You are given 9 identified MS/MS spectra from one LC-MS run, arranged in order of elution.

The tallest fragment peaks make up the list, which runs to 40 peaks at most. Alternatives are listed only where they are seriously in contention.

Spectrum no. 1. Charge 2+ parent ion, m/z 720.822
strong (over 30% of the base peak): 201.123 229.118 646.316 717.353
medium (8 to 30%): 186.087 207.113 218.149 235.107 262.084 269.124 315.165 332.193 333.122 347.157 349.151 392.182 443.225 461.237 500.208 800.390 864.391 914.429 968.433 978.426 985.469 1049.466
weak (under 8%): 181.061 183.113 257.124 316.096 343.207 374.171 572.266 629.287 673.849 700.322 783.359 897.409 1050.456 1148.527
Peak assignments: 201.123 a2 | 646.316 y6 | 717.353 y7 | 229.118 b2 | 914.429 y9-CH4SO | 985.469 y10-CH4SO | 332.193 y3 | 461.237 y4 | 392.182 b3 | 218.149 y2 | 978.426 y9 | 207.113 internal-YA-CO | 800.390 y8-CH4SO | 1049.466 y10 | 262.084 internal-NM[+15.9949] | 443.225 y4-H2O | 186.087 internal-AN | 864.391 y8 | 333.122 internal-ANM[+15.9949] | 349.151 internal-YAN | 235.107 internal-YA | 315.165 y3-NH3 | 629.287 y6-NH3 | 572.266 y5-NH3 | 374.171 b3-H2O | 1148.527 y11-CH4SO | 700.322 y7-NH3 | 257.124 internal-AGQ
Sequences that fit:
#1 DLYANM[+15.9949]AGQENAK - 99%
Monoisotopic mass: 1439.6351 Da | Backbone bonds with an ion: 9 of 12 | Stretches of unproven order: D1-L2, G8-Q9, A12-K13

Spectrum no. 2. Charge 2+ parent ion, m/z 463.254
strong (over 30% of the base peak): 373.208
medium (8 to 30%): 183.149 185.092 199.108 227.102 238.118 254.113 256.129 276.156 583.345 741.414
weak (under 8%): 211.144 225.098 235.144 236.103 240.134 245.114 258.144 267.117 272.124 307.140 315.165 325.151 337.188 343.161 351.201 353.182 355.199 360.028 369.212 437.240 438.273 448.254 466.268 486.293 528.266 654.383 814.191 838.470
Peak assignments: 373.208 y3 | 583.345 y5 | 741.414 y7 | 185.092 b2 | 254.113 b3-H2O | 227.102 internal-PE | 256.129 internal-PSA | 183.149 internal-PL-CO | 276.156 y2 | 238.118 internal-PSA-H2O | 199.108 internal-PE-CO | 258.144 y2-H2O | 486.293 y4 | 654.383 y6 | 272.124 b3 | 211.144 internal-PL | 355.199 y3-H2O | 325.151 b4-H2O | 437.240 internal-PLPE | 343.161 b4 | 466.268 internal-PSAPL | 369.212 internal-SAPL | 353.182 internal-PSAP | 838.470 y8 | 315.165 a4
Sequences that fit:
#1 SPSAPLPEK - 99%
Monoisotopic mass: 924.4916 Da | Backbone bonds with an ion: 7 of 8 | Stretches of unproven order: E8-K9

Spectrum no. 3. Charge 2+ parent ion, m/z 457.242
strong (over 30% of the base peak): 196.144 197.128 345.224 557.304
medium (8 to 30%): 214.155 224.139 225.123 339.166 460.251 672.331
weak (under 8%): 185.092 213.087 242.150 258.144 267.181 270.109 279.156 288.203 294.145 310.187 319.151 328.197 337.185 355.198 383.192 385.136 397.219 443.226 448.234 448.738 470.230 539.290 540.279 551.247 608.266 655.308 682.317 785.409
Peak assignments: 557.304 y5 | 345.224 y3 | 460.251 y4 | 339.166 b3-H2O | 214.155 a2 | 672.331 y6 | 225.123 b2-NH3 | 224.139 b2-H2O | 540.279 y5-NH3 | 213.087 internal-DP | 270.109 internal-PDG | 185.092 internal-DP-CO | 443.226 y4-NH3 | 279.156 y5 2+ | 539.290 y5-H2O | 383.192 internal-PDGL | 328.197 y3-NH3 | 608.266 b6-H2O | 288.203 y2 | 655.308 y6-NH3 | 551.247 b5-H2O | 242.150 b2 | 785.409 y7 | 448.738 prec-H2O 2+ iso1 | 385.136 internal-DPDG | 448.234 prec-H2O 2+
Sequences that fit:
#1 QLDPDGLR - 99%
Monoisotopic mass: 912.4665 Da | Backbone bonds with an ion: 6 of 7 | Stretches of unproven order: L7-R8

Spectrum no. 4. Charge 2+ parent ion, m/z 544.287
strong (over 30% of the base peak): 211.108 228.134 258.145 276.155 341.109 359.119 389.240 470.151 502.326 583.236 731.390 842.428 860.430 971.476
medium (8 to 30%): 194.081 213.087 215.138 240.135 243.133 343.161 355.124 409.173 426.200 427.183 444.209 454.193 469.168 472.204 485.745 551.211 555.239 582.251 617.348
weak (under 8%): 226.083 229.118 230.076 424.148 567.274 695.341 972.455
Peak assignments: 389.240 y3 | 258.145 y2-H2O | 276.155 y2 | 860.430 y7 | 359.119 internal-END | 228.134 b2 | 502.326 y4 | 731.390 y6 | 211.108 b2-NH3 | 341.109 internal-END-H2O | 971.476 y8-NH3 | 842.428 y7-H2O | 343.161 internal-NDL | 472.204 internal-ENDL | 617.348 y5 | 454.193 b4-NH3 | 485.745 y8-H2O 2+ | 243.133 internal-LE | 215.138 internal-LE-CO | 230.076 internal-ND | 229.118 internal-DL
Sequences that fit:
#1 VQENDLLEK - 99%
Monoisotopic mass: 1086.5557 Da | Backbone bonds with an ion: 6 of 8 | Stretches of unproven order: V1-Q2, E8-K9

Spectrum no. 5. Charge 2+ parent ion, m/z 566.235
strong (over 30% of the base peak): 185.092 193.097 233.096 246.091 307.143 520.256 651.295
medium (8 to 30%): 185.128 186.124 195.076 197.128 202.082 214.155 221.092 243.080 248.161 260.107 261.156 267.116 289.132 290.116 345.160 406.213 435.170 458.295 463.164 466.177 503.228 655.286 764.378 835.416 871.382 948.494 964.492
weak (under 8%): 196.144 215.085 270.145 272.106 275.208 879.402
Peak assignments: 307.143 y2 | 193.097 internal-GY-CO | 651.295 y5 | 233.096 a2 | 246.091 internal-MN | 520.256 y4 | 406.213 y3 | 243.080 b2-H2O | 871.382 y7 | 290.116 a3 | 289.132 y2-H2O | 345.160 internal-MNV | 463.164 b4-H2O | 503.228 y4-NH3 | 221.092 internal-GY | 260.107 internal-VC[+57.0215] | 466.177 internal-GYMN
Sequences that fit:
#1 EMGYMNVC[+57.0215]K - 99%
Monoisotopic mass: 1130.4559 Da | Backbone bonds with an ion: 5 of 8 | Stretches of unproven order: E1-M2, G3-Y4, C8-K9

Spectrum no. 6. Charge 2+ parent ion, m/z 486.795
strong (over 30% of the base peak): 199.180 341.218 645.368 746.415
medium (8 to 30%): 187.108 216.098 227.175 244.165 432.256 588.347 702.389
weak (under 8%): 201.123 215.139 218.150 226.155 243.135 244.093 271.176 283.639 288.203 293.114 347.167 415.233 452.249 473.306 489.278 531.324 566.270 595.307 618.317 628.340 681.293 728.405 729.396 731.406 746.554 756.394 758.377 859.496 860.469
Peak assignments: 746.415 y8 | 199.180 a2 | 645.368 y7 | 432.256 y4 | 227.175 b2 | 216.098 internal-TGG | 588.347 y6 | 859.496 y9 | 215.139 internal-IT | 201.123 internal-SL | 728.405 y8-H2O | 271.176 y2-NH3 | 531.324 y5 | 729.396 y8-NH3 | 288.203 y2 | 415.233 y4-NH3 | 628.340 y7-NH3
Sequences that fit:
#1 LITGGVGSLR - 99%
Monoisotopic mass: 971.5764 Da | Backbone bonds with an ion: 7 of 9 | Stretches of unproven order: G7-S8, L9-R10

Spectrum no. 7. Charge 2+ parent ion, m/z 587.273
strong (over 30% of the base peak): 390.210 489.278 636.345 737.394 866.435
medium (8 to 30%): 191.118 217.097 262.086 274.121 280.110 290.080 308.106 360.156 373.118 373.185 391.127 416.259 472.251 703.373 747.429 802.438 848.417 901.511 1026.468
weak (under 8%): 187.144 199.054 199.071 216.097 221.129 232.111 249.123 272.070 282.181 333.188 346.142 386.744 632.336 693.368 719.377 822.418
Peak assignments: 866.435 y8 | 737.394 y7 | 390.210 y4 | 636.345 y6 | 489.278 y5 | 1026.468 y9 | 308.106 b2 | 290.080 internal-C[+57.0215]E | 373.185 y4-NH3 | 262.086 internal-C[+57.0215]E-CO | 280.110 a2 | 373.118 internal-C[+57.0215]ET-H2O | 472.251 y5-NH3 | 391.127 internal-C[+57.0215]ET | 249.123 internal-TF | 333.188 y3 | 216.097 internal-GGT | 719.377 y7-H2O | 221.129 internal-TF-CO | 272.070 internal-C[+57.0215]E-H2O
Sequences that fit:
#1 FC[+57.0215]ETFVGGTR - 99%
Monoisotopic mass: 1172.5284 Da | Backbone bonds with an ion: 7 of 9 | Stretches of unproven order: G8-R10
Probable co-eluting peptide: LC[+57.0215]VVATDVAAR, 2+, precursor 587.82. Ions: 274.121 b2 | 416.259 y4 | 632.336 y6 | 703.373 y7 | 802.438 y8 | 901.511 y9

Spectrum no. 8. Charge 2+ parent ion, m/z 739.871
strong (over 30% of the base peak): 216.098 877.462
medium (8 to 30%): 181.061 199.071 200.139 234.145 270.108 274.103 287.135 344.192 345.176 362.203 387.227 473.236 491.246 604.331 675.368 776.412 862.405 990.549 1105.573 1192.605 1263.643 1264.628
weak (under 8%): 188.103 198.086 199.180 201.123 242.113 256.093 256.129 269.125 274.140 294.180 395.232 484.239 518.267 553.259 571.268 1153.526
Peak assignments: 216.098 b2 | 877.462 y8 | 491.246 y4 | 604.331 y5 | 776.412 y7 | 287.135 b3 | 675.368 y6 | 345.176 y3-NH3 | 362.203 y3 | 1263.643 y12 | 473.236 y4-H2O | 1192.605 y11 | 344.192 y3-H2O | 234.145 y2 | 199.071 b2-NH3 | 1105.573 y10 | 270.108 b3-NH3 | 990.549 y9 | 274.103 internal-ASD | 256.129 internal-TTA-H2O | 269.125 b3-H2O | 198.086 b2-H2O | 188.103 a2 | 274.140 internal-TTA | 256.093 internal-ASD-H2O
Sequences that fit:
#1 SQASDITTALEQSK - 99%
Monoisotopic mass: 1477.7260 Da | Backbone bonds with an ion: 11 of 13 | Stretches of unproven order: S1-Q2, S13-K14

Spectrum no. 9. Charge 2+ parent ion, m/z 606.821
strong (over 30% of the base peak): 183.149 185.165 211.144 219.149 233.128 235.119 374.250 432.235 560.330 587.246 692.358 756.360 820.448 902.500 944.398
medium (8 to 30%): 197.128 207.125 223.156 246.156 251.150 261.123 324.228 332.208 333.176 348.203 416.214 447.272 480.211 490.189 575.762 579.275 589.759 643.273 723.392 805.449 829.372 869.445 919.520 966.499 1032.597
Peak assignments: 692.358 y6-CH4SO | 219.149 a2 | 756.360 y6 | 902.500 y8-CH4SO | 643.273 y5 | 579.275 y5-CH4SO | 805.449 y7-CH4SO | 869.445 y7 | 416.214 y4-CH4SO | 480.211 y4 | 333.176 y3 | 966.499 y8
Sequences that fit:
#1 VFPLLYM[+15.9949]ADK - 90%
Monoisotopic mass: 1211.6260 Da | Backbone bonds with an ion: 6 of 9 | Stretches of unproven order: V1-F2, A8-K10

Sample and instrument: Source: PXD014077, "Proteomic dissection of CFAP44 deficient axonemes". Taxonomy: Leishmania mexicana MHOM/GT/2001/U1103. The study asks how loss of the axonemal protein CFAP44 changes the protein composition of the Leishmania mexicana flagellar axoneme. Flagellar skeletons were purified from CFAP44 knockout promastigotes and the parental Cas9 T7 line and compared by label-free quantitative proteomics. Experimental condition: strain: MHOM/GT/2001/U1103 Cas9 T7; material: flagellar skeletons (axonemes) of promastigotes; genotype: parental (Cas9 T7); extract: detergent- and salt-insoluble flagellar skeleton fraction. Peptides were generated by digestion with trypsin. Data were collected with HCD fragmentation on Q Exactive.